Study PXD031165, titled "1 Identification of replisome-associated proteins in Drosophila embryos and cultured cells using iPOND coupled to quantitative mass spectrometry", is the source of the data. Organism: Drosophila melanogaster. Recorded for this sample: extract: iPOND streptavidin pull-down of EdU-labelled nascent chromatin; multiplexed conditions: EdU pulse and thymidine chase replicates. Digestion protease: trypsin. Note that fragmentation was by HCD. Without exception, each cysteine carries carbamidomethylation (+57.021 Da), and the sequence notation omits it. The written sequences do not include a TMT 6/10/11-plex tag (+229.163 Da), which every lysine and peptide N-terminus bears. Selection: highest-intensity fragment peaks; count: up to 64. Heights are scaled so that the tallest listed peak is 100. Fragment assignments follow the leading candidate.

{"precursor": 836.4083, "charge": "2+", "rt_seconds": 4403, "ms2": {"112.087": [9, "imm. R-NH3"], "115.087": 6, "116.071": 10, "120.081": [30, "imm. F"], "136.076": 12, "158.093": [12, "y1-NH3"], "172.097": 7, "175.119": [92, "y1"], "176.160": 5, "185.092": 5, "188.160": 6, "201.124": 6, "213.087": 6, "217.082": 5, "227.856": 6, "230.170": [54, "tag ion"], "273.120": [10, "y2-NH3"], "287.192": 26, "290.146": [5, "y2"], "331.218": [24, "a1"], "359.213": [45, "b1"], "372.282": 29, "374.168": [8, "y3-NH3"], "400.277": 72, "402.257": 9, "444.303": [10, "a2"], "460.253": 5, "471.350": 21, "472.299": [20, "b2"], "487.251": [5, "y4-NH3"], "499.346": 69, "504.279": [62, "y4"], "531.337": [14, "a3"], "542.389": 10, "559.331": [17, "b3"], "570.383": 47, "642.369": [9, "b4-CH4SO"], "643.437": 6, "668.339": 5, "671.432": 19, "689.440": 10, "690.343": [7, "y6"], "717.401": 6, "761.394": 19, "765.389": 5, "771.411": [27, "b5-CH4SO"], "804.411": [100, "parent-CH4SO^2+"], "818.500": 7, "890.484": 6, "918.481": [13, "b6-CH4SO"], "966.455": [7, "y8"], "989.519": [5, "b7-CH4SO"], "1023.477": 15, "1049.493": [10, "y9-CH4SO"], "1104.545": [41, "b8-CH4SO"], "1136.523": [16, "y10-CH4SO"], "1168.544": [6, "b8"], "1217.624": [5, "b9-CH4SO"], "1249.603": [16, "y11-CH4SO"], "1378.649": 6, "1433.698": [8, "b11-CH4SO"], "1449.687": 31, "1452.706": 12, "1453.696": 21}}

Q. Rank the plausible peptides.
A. ELSM(+15.99)EFADITDR
Probability correct: 99%

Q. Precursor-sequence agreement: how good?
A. theoretical_mz=836.4085; error=-0.2 ppm.